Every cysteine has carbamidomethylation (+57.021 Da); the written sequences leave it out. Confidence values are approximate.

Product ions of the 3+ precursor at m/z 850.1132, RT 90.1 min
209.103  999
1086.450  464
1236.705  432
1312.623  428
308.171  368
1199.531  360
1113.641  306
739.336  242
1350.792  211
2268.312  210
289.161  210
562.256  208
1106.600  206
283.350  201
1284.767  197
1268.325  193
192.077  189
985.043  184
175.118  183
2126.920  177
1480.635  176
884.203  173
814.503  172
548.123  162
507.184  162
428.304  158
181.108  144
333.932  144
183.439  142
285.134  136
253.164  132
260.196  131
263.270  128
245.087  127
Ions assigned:
  181.108 a2+
  209.103 b2+
  260.196 y2+
  308.171 b3+
  739.336 b7+
  1086.450 b10+
  1106.600 y10-NH3+
  1199.531 b11+
  1236.705 y11+
  1312.623 b12+
Proposed sequence: AHVNTSEMTDIIIQQNHIGSVIK
Confidence: good
Modifications: none | Chemical formula: C109H182N32O36S | Monoisotopic mass: 2547.3115 Da | Precursor error: +2.5 ppm | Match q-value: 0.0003

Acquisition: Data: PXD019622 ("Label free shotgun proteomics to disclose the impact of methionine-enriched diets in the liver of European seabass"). The sample originates from Dicentrarchus labrax. Conditions of this sample: material: liver; time: 85 days of feeding. Digestion enzyme: trypsin. The peptides were measured on Q Exactive.